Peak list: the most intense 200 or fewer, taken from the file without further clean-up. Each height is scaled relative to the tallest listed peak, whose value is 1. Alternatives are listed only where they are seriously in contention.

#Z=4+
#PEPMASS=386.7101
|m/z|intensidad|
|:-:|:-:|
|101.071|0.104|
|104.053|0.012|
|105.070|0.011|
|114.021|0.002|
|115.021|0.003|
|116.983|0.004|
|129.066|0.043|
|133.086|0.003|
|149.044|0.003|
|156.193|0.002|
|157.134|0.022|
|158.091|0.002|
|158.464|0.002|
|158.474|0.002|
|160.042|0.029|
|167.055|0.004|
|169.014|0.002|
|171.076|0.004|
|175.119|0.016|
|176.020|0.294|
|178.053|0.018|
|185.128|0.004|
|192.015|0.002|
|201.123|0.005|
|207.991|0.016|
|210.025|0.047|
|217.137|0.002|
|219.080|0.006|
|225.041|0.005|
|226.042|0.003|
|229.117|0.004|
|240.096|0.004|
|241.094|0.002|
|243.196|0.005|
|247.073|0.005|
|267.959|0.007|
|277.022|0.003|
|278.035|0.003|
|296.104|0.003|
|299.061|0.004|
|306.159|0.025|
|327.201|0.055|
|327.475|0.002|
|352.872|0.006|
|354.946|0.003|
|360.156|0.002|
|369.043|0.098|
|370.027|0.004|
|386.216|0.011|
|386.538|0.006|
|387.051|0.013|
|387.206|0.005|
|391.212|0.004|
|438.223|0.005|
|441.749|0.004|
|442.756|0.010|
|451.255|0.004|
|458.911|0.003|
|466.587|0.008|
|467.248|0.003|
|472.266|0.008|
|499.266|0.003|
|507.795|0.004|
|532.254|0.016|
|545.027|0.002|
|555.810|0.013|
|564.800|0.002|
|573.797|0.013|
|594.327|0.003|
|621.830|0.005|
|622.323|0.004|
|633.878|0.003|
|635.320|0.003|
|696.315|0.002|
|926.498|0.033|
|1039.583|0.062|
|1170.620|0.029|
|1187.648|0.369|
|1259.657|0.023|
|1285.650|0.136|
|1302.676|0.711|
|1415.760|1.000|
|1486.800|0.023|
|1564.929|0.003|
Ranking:
1. GAIDMIVRRPEMR: 99%
Chemical formula: C64H114N22O18S2; Matched intensity: 77%; Bond coverage: 9 of 12; Protein match: Acetyl-coenzyme A carboxylase carboxyl transferase subunit beta (accD, P0A9Q6); Position in protein: 255-267; Residues whose order the peaks leave open: V7-R9, P10-E11
Identified fragments: 101.07 = a2, 104.05 = imm. M, 129.07 = b2, 157.13 = internal-AI-CO, 158.09 = y1-NH3, 175.12 = y1, 185.13 = internal-AI, 201.12 = internal-ID-CO, 219.08 = internal-DM-CO, 229.12 = internal-ID, 247.07 = internal-DM, 306.16 = y2, 352.87 = y8+++, 360.16 = internal-IDM, 472.27 = y7++, 532.25 = y4, 594.33 = y9++, 926.50 = y7-NH3, 1039.58 = y8-NH3, 1170.62 = y9-NH3, 1187.65 = y9, 1285.65 = y10-NH3, 1302.68 = y10, 1415.76 = y11, 1486.80 = y12

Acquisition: The sample originates from Escherichia coli. Peptides were produced with trypsin as the protease. What were the spectra measured on? Q Exactive Plus. Processing: isotope clusters collapsed and converted to charge 1; other peaks left as measured.